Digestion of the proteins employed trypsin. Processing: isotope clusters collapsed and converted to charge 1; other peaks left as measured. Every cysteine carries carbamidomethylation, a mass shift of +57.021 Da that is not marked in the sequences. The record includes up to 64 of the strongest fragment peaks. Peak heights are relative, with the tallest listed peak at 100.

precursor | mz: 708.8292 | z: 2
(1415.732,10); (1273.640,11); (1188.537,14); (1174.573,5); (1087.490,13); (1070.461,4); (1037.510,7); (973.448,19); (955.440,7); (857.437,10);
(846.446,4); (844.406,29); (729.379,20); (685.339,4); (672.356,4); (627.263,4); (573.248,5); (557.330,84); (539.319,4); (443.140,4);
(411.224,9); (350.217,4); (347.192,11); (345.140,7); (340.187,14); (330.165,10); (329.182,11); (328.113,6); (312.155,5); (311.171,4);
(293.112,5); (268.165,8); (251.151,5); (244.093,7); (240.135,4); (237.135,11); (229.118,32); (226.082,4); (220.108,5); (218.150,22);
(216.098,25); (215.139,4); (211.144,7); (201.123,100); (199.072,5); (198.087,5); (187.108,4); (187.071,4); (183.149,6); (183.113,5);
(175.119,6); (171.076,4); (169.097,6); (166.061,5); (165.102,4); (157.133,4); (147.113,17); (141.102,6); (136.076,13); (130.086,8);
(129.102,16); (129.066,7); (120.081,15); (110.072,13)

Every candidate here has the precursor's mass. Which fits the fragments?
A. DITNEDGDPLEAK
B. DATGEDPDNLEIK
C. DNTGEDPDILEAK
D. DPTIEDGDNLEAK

The peptide is DITNEDGDPLEAK (A). Matched b and y ion counts: 14 for A, 3 for B, 4 for C and 4 for D.

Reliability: very strong, 99%
Interpreted peaks:
ion	m/z
y(1)	147.11
y(2)	218.15
y(3)	347.19
y(5)	557.33
y(6)	672.36
y(7)	729.38
y(8)	844.41
y(9)	973.45
y(10)	1087.49
y(11)	1188.54
b(2)	229.12
b(3)	330.17
b(5)	573.25
b(10)	1070.46
y(1)-18	129.10
y(1)-17	130.09
y(3)-18	329.18
y(5)-18	539.32
y(9)-18	955.44
b(3)-18	312.16
a(2)	201.12
internal PL-28	183.15
internal TN-18	198.09
internal PL	211.14
internal IT	215.14
internal TN	216.10
internal NE-18	226.08
internal NE	244.09
internal PLE	340.19
internal TNE	345.14
internal PLEA	411.22